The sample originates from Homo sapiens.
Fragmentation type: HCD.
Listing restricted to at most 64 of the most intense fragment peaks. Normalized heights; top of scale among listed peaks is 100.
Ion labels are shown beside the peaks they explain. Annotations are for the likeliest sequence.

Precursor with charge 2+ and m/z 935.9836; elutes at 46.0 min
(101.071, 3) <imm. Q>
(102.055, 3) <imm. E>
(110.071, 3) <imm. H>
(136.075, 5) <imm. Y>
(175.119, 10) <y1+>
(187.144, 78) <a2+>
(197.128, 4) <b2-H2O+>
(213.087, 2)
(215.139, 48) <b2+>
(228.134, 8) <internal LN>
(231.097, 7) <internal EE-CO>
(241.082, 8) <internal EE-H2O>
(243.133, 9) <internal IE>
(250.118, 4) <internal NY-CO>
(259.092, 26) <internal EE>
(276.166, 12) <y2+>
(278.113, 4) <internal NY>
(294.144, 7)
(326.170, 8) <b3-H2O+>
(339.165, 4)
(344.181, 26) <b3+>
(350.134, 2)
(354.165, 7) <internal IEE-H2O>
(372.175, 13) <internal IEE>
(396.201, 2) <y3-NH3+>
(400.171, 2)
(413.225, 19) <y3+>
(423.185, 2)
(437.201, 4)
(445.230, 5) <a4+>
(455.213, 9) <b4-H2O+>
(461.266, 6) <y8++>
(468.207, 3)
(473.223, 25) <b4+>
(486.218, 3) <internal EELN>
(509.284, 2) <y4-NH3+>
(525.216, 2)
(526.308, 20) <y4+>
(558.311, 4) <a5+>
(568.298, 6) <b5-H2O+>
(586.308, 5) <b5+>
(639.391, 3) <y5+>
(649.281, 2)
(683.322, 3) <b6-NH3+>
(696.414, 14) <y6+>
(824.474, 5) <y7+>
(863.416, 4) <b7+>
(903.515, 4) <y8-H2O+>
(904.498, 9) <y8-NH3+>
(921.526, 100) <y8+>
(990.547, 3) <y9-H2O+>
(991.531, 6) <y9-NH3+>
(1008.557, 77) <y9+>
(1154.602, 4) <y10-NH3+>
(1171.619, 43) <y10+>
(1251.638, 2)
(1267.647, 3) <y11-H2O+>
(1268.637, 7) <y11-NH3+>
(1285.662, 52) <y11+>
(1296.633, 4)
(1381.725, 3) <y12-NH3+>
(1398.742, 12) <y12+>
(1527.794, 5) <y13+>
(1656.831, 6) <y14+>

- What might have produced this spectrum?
  TIEELNYSPQGILHTR
Reliability: 99%

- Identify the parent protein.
  Aldehyde oxidase (AOX1, Q06278), residues 1216 to 1231.

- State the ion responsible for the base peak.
  The peak at m/z 921.526 comes from y8+, that is, the last 8 residues (PQGILHTR), charge 1+.

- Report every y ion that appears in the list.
  y1, y2, y3, y4, y5, y6, y7, y8, y9, y10, y11, y12, y13 and y14.